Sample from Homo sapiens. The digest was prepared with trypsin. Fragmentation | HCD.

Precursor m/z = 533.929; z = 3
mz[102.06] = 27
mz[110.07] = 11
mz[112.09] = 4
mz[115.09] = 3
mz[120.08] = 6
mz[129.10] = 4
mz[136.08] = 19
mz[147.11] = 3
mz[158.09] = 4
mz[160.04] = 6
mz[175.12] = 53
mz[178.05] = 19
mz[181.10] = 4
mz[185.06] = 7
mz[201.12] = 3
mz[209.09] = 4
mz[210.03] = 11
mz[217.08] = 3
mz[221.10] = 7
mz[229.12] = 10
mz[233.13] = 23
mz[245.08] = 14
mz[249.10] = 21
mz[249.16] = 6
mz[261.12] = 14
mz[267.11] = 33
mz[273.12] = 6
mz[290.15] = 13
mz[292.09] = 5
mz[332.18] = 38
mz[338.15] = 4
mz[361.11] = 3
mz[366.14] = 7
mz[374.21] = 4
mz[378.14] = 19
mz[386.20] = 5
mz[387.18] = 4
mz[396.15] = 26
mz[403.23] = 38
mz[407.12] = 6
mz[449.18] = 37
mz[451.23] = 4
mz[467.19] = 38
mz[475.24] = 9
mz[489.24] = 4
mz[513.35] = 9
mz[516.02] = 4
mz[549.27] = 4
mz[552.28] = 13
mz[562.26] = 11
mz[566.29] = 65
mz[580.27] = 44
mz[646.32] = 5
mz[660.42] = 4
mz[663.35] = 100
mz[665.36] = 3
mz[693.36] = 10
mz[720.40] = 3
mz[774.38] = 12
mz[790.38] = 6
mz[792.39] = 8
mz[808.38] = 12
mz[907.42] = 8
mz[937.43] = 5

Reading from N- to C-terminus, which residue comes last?
It is arginine (R).

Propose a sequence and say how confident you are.
EHQ[Deamidated]ALLDEPYLDR
Confidence in the match: 0.99

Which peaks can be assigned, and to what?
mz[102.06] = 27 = a1
mz[110.07] = 11 = H immonium
mz[112.09] = 4 = R-NH3 immonium
mz[115.09] = 3 = unassigned
mz[120.08] = 6 = unassigned
mz[129.10] = 4 = unassigned
mz[136.08] = 19 = Y immonium
mz[147.11] = 3 = unassigned
mz[158.09] = 4 = y1-NH3
mz[160.04] = 6 = unassigned
mz[175.12] = 53 = y1
mz[178.05] = 19 = unassigned
mz[181.10] = 4 = unassigned
mz[185.06] = 7 = unassigned
mz[201.12] = 3 = internal-LD-CO
mz[209.09] = 4 = unassigned
mz[210.03] = 11 = unassigned
mz[217.08] = 3 = internal-DE-CO
mz[221.10] = 7 = unassigned
mz[229.12] = 10 = internal-LD
mz[233.13] = 23 = internal-PY-CO
mz[245.08] = 14 = internal-DE
mz[249.10] = 21 = b2-H2O
mz[249.16] = 6 = unassigned
mz[261.12] = 14 = internal-PY
mz[267.11] = 33 = b2
mz[273.12] = 6 = y2-NH3
mz[290.15] = 13 = y2
mz[292.09] = 5 = unassigned
mz[332.18] = 38 = y5++
mz[338.15] = 4 = internal-HQ[Deamidated]A
mz[361.11] = 3 = unassigned
mz[366.14] = 7 = unassigned
mz[374.21] = 4 = internal-PYL
mz[378.14] = 19 = b3-H2O
mz[386.20] = 5 = y3-NH3
mz[387.18] = 4 = unassigned
mz[396.15] = 26 = b3
mz[403.23] = 38 = y3
mz[407.12] = 6 = unassigned
mz[449.18] = 37 = b4-H2O
mz[451.23] = 4 = internal-HQ[Deamidated]AL
mz[467.19] = 38 = b4
mz[475.24] = 9 = unassigned
mz[489.24] = 4 = internal-PYLD
mz[513.35] = 9 = unassigned
mz[516.02] = 4 = unassigned
mz[549.27] = 4 = y4-NH3
mz[552.28] = 13 = a5
mz[562.26] = 11 = b5-H2O
mz[566.29] = 65 = y4
mz[580.27] = 44 = b5
mz[646.32] = 5 = y5-NH3
mz[660.42] = 4 = unassigned
mz[663.35] = 100 = y5
mz[665.36] = 3 = a6
mz[693.36] = 10 = b6
mz[720.40] = 3 = unassigned
mz[774.38] = 12 = y6-H2O
mz[790.38] = 6 = b7-H2O
mz[792.39] = 8 = y6
mz[808.38] = 12 = b7
mz[907.42] = 8 = y7
mz[937.43] = 5 = b8

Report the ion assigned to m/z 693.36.
m/z 693.36 is due to b6, that is, the first 6 residues (EHQALL), charge 1+.

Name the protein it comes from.
Histone deacetylase 4 (HDAC4, P56524), residues 531 to 543.